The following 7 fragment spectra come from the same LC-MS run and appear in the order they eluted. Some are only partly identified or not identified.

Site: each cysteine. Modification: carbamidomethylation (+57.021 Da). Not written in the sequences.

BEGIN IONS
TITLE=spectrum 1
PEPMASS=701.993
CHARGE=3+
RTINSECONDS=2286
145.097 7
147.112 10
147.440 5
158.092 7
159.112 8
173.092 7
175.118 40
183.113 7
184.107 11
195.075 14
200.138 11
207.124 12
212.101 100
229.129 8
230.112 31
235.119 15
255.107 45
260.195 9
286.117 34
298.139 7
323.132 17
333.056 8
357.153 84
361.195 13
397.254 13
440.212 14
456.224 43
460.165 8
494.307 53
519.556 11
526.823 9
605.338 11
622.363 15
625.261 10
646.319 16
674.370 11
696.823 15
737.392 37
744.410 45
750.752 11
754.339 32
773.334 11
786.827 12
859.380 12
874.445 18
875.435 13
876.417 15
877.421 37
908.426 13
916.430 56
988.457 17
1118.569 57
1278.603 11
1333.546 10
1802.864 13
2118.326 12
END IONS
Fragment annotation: 147.112 (y1), 260.195 (y2), 397.254 (y3), 494.307 (y4), 622.363 (y5), 737.392 (y6), 874.445 (y7), 1118.569 (y9), 1278.603 (y10), 696.823 (y11++), 754.339 (y12++), 916.430 (y15++), 605.338 (y5-NH3), 859.380 (y14-NH3++), 255.107 (b2-H2O), 440.212 (int. PNLD)
Ranked matches: {"[+43.0058]-TQPNLDNCPFHDQPHLK": "firm, 99%"}
PTMs: carbamylation on the N-terminus
Calculated monoisotopic mass: 2102.9592 Da
Bonds covered: 12 of 16
Source protein: Cystatin-C (CST3, P01034)
Precursor neutral mass: 2102.957 Da
Residues the ladder does not order: T1-Q2, P3-L5, P9-F10

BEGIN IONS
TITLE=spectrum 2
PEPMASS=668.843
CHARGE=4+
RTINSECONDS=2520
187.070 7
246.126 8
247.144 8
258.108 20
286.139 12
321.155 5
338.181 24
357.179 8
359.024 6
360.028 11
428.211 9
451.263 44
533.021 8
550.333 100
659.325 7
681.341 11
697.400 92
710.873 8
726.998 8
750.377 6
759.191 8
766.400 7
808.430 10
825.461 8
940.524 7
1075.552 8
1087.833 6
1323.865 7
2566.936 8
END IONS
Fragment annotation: 338.181 (y2), 451.263 (y3), 550.333 (y4), 697.400 (y5), 825.461 (y6), 286.139 (b3), 357.179 (b4), 428.211 (b5), 766.400 (b14++), 659.325 (b18+++), 321.155 (y2-NH3), 808.430 (y6-NH3), 187.070 (int. DA), 247.144 (int. FV), 258.108 (int. DAA)
Ranked matches: {"AVDAALKKYNSQNQSNN[+0.9840]QFVLYR": "speculative, 35%", "AVDAALKKYNSQNQSN[+0.9840]NQFVLYR": "speculative, 20%", "AVDAALKKYNSQN[+0.9840]QSNNQFVLYR": "speculative, 10%", "AVDAALKKYN[+0.9840]SQNQSNNQFVLYR": "speculative, 10%", "something else": "speculative, 25%"}
Precursor neutral mass: 2671.343 Da

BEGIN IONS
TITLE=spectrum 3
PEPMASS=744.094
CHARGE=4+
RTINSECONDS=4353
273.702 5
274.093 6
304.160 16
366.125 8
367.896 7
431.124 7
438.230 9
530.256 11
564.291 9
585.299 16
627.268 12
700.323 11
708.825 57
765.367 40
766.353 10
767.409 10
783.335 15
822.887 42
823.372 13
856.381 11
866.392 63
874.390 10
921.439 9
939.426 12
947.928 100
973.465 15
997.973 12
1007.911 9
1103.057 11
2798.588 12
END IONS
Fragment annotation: 304.160 (y2), 530.256 (y4), 564.291 (y10++), 708.825 (y12++), 765.367 (y13++), 822.887 (y14++), 866.392 (y15++), 947.928 (y16++), 767.409 (y6-H2O), 700.323 (y12-NH3++), 939.426 (y16-NH3++), 366.125 (int. YSD)
Ranked matches: {"[+42.0106]-M[+15.9949]LSPGFDSSVYSDLCEAAEAVRPEER": "good, 90%"}
PTMs: acetylation on the N-terminus and oxidation on M1
Calculated monoisotopic mass: 2972.3168 Da
Bonds covered: 8 of 25
Source protein: ADAMTS-like protein 2 (ADAMTSL2, Q86TH1)
Precursor neutral mass: 2972.347 Da
Residues the ladder does not order: M1-V10, C15-E16, A17-R22, P23-E24, E25-R26

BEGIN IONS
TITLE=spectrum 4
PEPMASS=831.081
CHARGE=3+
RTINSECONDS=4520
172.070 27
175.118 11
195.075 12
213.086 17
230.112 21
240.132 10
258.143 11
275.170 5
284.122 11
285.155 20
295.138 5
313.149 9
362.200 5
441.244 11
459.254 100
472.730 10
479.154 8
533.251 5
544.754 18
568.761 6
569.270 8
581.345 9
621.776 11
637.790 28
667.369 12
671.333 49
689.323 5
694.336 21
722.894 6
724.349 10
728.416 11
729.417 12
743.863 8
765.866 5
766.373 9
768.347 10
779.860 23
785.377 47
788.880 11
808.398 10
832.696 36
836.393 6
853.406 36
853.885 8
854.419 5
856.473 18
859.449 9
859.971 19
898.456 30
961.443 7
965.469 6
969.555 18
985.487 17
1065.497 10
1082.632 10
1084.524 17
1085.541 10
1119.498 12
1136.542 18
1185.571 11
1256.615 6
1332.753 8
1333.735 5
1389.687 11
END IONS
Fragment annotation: 275.170 (y2), 362.200 (y3), 459.254 (y4), 671.333 (y6), 785.377 (y7), 898.456 (y8), 1084.524 (y9), 1185.571 (y10), 1256.615 (y11), 965.469 (y17++), 172.070 (b1), 285.155 (b2), 853.406 (b6), 1065.497 (b8), 533.251 (b8++), 1136.542 (b9), 568.761 (b9++), 258.143 (y2-NH3), 441.244 (y4-H2O), 768.347 (y7-NH3), 836.393 (b6-NH3), 1119.498 (b9-NH3), 1389.687 (b12-H2O), 788.880 (b13-NH3++), 213.086 (int. PD), 284.122 (int. PDA), 295.138 (int. PSQ-H2O), 313.149 (int. PSQ), 569.270 (int. YNKY)
Ranked matches: {"[+43.0058]-QLYNKYPDAVATWLNPDPSQK": "firm, 99%"}
PTMs: carbamylation on the N-terminus
Calculated monoisotopic mass: 2490.2179 Da
Bonds covered: 15 of 20
Source protein: Osteopontin (SPP1, P10451)
Precursor neutral mass: 2490.221 Da
Residues the ladder does not order: Y3-N4, K5-Y6, P7-D8, P16-D17, Q20-K21

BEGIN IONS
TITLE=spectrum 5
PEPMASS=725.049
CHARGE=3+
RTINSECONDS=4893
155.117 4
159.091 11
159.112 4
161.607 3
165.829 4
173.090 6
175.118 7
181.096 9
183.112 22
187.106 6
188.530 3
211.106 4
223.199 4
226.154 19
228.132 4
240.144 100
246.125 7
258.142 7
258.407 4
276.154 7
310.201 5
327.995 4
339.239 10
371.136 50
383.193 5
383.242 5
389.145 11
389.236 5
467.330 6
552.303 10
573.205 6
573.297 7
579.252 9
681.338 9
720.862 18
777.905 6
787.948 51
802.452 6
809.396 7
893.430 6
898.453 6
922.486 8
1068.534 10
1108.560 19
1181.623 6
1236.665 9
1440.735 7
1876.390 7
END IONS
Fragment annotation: 276.154 (y2), 389.236 (y3), 552.303 (y4), 681.338 (y5), 809.396 (y6), 922.486 (y7), 1108.560 (y8), 1236.665 (y9), 787.948 (y12++), 211.106 (b2), 371.136 (b3), 258.142 (y2-H2O), 183.112 (a2), 226.154 (int. PK), 339.239 (int. PKL), 389.145 (int. CID), 467.330 (int. PKLK), 159.091 (immonium W)
Ranked matches: {"[-17.0265]-QVCIDPKLKWIQEYLEK": "firm, 99%"}
PTMs: cyclisation to pyroglutamate on the N-terminus
Calculated monoisotopic mass: 2172.1289 Da
Bonds covered: 11 of 16
Source protein: Stromal cell-derived factor 1 (CXCL12, P48061)
Precursor neutral mass: 2172.125 Da
Residues the ladder does not order: Q1-V2, I4-D5, P6-L8, E16-K17

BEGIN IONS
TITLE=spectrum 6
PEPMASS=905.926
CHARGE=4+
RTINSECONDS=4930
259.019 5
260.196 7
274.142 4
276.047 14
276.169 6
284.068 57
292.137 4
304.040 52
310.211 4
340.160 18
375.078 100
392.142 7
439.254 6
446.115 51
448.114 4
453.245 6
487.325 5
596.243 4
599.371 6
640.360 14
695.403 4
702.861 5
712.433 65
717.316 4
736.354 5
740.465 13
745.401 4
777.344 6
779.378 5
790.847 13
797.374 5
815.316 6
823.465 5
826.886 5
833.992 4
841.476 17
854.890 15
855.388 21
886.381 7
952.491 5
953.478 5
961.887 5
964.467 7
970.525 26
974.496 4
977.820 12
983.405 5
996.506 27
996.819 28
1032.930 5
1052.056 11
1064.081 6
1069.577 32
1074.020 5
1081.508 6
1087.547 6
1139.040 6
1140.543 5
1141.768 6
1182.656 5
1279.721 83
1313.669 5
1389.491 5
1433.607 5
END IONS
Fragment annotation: 260.196 (y2), 487.325 (y4), 712.433 (y6), 841.476 (y7), 970.525 (y8), 1069.577 (y9), 1182.656 (y10), 1279.721 (y11), 640.360 (y11++), 695.403 (y6-NH3), 823.465 (y7-H2O), 953.478 (y8-NH3), 310.211 (int. PLV), 340.160 (int. PQN), 392.142 (int. FDE), 439.254 (int. PLVE), 453.245 (int. PQNL)
Ranked matches: {"[+42.0106]-CCAAADPHECYAKVFDEFKPLVEEPQNLIK": "fair, 75%", "CCAAADPHECYAKVFDEFK[+42.0106]PLVEEPQNLIK": "speculative, 10%", "CCAAADPHECYAK[+42.0106]VFDEFKPLVEEPQNLIK": "speculative, 5%"}
Source protein: Albumin (ALB, P02768)
Precursor neutral mass: 3619.675 Da

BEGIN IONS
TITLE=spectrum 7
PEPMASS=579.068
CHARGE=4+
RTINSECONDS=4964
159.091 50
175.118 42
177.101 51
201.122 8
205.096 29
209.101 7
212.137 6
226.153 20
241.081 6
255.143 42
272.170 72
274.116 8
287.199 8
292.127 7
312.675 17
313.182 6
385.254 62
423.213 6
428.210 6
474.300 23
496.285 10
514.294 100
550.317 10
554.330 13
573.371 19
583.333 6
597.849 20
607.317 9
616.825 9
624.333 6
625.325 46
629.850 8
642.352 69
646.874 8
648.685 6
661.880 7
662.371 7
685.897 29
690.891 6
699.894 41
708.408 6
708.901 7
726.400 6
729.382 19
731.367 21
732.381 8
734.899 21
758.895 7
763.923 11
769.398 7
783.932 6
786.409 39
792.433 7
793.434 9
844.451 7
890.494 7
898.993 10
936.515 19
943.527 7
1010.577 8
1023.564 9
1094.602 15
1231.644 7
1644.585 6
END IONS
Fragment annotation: 175.118 (y1), 272.170 (y2), 385.254 (y3), 514.294 (y4), 642.352 (y5), 729.382 (y6), 786.409 (y7), 607.317 (y10++), 734.899 (y12++), 205.096 (b2), 292.127 (b3), 731.367 (b7), 844.451 (b8), 943.527 (b9), 550.317 (b10++), 699.894 (b12++), 763.923 (b13++), 792.433 (b14++), 255.143 (y2-NH3), 496.285 (y4-H2O), 625.325 (y5-NH3), 312.675 (y5-H2O++), 274.116 (b3-H2O), 690.891 (b12-H2O++), 177.101 (a2), 226.153 (int. PK), 428.210 (int. SPKD), 159.091 (immonium W)
Ranked matches: {"GFSPKDVLVRWLQGSQELPR at M+1": "good, 90%"}
PTMs: none
Calculated monoisotopic mass: 2311.2437 Da
Bonds covered: 14 of 19
Precursor neutral mass: 2312.243 Da (M+1 peak)
Residues the ladder does not order: G1-F2, P4-V7, W11-L12

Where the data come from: The sample under study is from Homo sapiens. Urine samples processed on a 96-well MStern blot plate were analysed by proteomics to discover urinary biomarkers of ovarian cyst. Sample conditions: material: urine; method: MStern blot, Q Exactive, 75 min gradient, DDA. The sample was digested using trypsin. Method used for fragmentation: HCD.